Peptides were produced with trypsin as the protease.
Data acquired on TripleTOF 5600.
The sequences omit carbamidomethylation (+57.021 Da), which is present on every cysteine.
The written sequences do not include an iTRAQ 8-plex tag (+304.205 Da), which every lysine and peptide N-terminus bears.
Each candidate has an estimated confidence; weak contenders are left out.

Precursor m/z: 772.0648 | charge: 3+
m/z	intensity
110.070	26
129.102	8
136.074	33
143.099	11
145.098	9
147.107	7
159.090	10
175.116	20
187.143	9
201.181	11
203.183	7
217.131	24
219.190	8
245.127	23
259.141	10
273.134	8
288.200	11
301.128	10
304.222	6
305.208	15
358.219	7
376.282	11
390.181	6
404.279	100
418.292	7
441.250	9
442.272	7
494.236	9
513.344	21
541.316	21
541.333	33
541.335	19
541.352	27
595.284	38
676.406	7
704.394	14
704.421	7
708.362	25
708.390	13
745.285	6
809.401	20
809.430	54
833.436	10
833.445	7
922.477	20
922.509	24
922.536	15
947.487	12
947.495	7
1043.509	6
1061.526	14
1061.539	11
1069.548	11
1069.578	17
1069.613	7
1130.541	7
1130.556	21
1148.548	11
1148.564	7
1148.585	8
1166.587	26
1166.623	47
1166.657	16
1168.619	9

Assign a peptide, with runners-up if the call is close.
VHYENNSPFLTITSMTR
Conf.: almost certain, 99%

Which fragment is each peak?
175.116 y1
494.236 y4
595.284 y5
708.362 y6
809.430 y7
922.509 y8
1069.578 y9
1166.623 y10
404.279 b1
541.335 b2
704.394 b3
833.445 b4
947.487 b5
1061.526 b6
1148.564 b7
259.141 y2-17
390.181 y3-17
1043.509 b6-18
1130.556 b7-18
1061.539 b16-18^2
376.282 a1
513.344 a2
676.406 a3
217.131 internal PF-28
245.127 internal PF
273.134 internal HY-28
301.128 internal HY
110.070 imm. H
136.074 imm. Y
305.208 tag ion

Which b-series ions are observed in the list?
b1, b2, b3, b4, b5, b6 and b7.

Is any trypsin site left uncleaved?
Count: 0.

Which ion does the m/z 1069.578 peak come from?
That's y9 at m/z 1069.578, in other words the last 9 residues (FLTITSMTR), charge 1+.